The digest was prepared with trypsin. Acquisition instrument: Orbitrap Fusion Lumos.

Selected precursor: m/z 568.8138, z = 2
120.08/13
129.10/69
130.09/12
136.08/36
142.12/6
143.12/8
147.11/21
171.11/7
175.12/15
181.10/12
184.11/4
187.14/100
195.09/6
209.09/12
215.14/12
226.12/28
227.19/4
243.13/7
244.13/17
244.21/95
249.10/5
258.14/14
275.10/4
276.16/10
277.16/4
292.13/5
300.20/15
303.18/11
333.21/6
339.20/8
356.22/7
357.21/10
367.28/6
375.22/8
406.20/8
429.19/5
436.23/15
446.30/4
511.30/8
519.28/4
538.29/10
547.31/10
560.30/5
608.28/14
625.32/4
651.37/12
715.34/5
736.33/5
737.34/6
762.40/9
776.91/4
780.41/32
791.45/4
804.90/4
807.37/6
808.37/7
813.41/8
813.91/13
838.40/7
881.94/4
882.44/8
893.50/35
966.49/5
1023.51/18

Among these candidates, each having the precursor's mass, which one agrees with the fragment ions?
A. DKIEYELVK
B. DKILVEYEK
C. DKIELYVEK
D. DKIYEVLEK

C, i.e. DKIELYVEK. b and y ions matched: 7 for A, 7 for B, 11 for C and 7 for D.

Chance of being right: 0.99
Identified fragments: 147.11 [y(1)], 276.16 [y(2)], 375.22 [y(3)], 538.29 [y(4)], 651.37 [y(5)], 780.41 [y(6)], 893.50 [y(7)], 511.30 [y(8)²⁺], 244.13 [b(2)], 357.21 [b(3)], 762.40 [b(6)], 129.10 [y(1)-H2O], 130.09 [y(1)-NH3], 258.14 [y(2)-H2O], 226.12 [b(2)-H2O], 339.20 [b(3)-H2O], 560.30 [parent-NH3²⁺], 356.22 [internal-IEL], 406.20 [internal-ELY], 519.28 [internal-IELY], 136.08 [immonium Y]
Another precursor seems to contribute: IGGQGYDISVK (2+), giving 171.11 [b(2)], 333.21 [y(3)], 446.30 [y(4)], 966.49 [y(9)], 1023.51 [y(10)]